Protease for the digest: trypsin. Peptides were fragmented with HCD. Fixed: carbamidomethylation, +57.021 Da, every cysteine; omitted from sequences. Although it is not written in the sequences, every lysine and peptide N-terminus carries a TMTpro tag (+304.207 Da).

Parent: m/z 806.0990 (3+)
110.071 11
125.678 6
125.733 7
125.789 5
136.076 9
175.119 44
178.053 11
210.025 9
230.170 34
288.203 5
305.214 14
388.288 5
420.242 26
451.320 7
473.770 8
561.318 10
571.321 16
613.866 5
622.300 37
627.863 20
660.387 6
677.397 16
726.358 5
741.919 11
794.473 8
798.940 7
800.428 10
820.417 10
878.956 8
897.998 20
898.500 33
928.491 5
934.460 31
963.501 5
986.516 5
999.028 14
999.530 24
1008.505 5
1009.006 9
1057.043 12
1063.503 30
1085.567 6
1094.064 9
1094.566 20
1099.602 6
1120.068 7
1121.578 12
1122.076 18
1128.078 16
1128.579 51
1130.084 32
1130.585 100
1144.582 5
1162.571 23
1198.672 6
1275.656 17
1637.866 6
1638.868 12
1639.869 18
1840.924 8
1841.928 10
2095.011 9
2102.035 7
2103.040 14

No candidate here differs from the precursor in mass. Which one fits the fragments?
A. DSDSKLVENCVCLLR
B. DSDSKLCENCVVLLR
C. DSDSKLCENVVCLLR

Option A. Counting the matched b and y ions gives 21 for A, 12 for B and 16 for C.

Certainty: firm, 99%
Matched peaks: [(175.119, "y1"), (288.203, "y2"), (305.214, "whole tag"), (420.242, "b1"), (561.318, "y4"), (571.321, "b5^2"), (622.300, "b3"), (627.863, "b6^2"), (660.387, "y5"), (677.397, "b7^2"), (741.919, "b8^2"), (798.940, "b9^2"), (800.428, "prec-NH3^3"), (820.417, "y6"), (878.956, "b10^2"), (897.998, "y12^2"), (898.500, "y12^2+i"), (928.491, "b11^2"), (934.460, "y7"), (999.028, "y14^2"), (999.530, "y14^2+i"), (1008.505, "b12^2"), (1009.006, "b12^2+i"), (1063.503, "y8"), (1162.571, "y9"), (1275.656, "y10")]